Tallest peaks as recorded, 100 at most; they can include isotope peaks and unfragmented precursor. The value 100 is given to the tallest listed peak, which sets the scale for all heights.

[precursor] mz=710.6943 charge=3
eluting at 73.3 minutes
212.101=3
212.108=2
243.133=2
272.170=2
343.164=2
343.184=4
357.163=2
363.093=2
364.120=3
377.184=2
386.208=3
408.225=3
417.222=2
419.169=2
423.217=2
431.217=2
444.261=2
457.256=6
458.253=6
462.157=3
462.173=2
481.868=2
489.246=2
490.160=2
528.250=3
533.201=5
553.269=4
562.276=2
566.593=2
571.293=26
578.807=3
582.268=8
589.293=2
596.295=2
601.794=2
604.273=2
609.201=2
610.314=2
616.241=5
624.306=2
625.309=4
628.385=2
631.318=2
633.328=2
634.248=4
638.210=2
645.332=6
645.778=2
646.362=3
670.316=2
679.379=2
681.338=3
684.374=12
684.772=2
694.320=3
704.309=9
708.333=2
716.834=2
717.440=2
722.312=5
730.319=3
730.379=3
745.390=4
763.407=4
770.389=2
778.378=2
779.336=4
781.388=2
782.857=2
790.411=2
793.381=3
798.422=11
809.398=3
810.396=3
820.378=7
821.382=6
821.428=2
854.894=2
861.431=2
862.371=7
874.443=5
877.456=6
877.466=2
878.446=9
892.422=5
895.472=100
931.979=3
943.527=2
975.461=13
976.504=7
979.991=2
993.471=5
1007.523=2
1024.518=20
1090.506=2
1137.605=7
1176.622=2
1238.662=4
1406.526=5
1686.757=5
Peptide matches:
1. IFVDSC(cam)VATLEPNINANPR, probability 99%
Molecular formula: C92H148N26O30S | Calculated monoisotopic mass: 2129.0575 Da | Matched intensity: 52% | Cleavages seen: 12 of 18
Fragment assignments: 272.170 (y2); 386.208 (y3); 457.256 (y4); 571.293 (y5); 684.374 (y6); 798.422 (y7); 895.472 (y8); 1024.518 (y9); 1137.605 (y10); 1238.662 (y11); 562.276 (b5); 722.312 (b6); 892.422 (b8); 993.471 (b9); 781.388 (y7-NH3); 878.446 (y8-NH3); 704.309 (b6-H2O); 975.461 (b9-H2O); 694.320 (a6); 212.101 (int(PN)); 243.133 (int(LE)); 363.093 (int(DSC(cam))); 624.306 (int(PNINAN))

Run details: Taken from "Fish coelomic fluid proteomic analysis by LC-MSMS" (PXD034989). Protease used: trypsin. The instrument in this experiment was timsTOF Pro.